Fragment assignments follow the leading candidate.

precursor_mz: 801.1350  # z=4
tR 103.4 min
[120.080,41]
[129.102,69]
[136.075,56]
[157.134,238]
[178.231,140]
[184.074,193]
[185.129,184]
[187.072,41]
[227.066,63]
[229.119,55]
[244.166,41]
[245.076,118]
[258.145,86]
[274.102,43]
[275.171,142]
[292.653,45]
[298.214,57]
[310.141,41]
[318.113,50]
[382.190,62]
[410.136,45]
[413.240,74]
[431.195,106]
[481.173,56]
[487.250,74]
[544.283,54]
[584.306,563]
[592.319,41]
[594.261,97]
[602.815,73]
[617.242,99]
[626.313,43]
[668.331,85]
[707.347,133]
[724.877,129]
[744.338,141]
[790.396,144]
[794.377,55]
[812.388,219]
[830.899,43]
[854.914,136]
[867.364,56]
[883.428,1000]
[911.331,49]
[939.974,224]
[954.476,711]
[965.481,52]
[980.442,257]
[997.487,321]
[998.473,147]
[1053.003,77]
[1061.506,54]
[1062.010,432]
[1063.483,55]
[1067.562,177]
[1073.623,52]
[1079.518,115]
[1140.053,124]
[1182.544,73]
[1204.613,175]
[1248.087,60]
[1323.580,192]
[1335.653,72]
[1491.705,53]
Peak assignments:
  129.102 y1-H2O
  136.075 Imm-Y
  157.134 a2
  185.129 b2
  187.072 int EG
  227.066 int ED-H2O
  229.119 int ID
  245.076 int ED
  258.145 y2-NH3
  274.102 int SEG
  275.171 y2
  292.653 y5^2+
  298.214 b3
  310.141 int PPD
  318.113 int GEM
  382.190 int IMH
  410.136 int DMY
  413.240 b4
  431.195 int LGEM
  487.250 y4
  544.283 b5
  584.306 y5
  602.815 y10^2+
  668.331 y11^2+
  707.347 b6
  724.877 y12^2+
  744.338 y6
  790.396 y13^2+
  794.377 b7
  854.914 y14^2+
  883.428 y15^2+
  939.974 y16^2+
  954.476 y8
  980.442 b9
  997.487 y17^2+
  1053.003 y18-H2O^2+
  1061.506 b10-H2O
  1062.010 y18^2+
  1067.562 y9
  1079.518 b10
  1140.053 y20^2+
  1204.613 y10
  1248.087 y22^2+
  1323.580 b12
  1335.653 y11
Interpretation: ALIDMYSEGVEDLGEMIMHLPLC[Carbamidomethyl]PPDQK (secure, 99%)
Formula: C139H221N33O45S4
Calculated mass: 3200.4902 Da
Share of listed intensity explained: 82%
Bonds covered: 23 of 27
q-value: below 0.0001
Precursor neutral mass: 3200.511 Da
Order not shown by the fragments: A1-L2, P21-L22, P25-D26, Q27-K28

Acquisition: Protease used: trypsin. The fragmentation method was HCD, and the measurements were made on Orbitrap Fusion Lumos.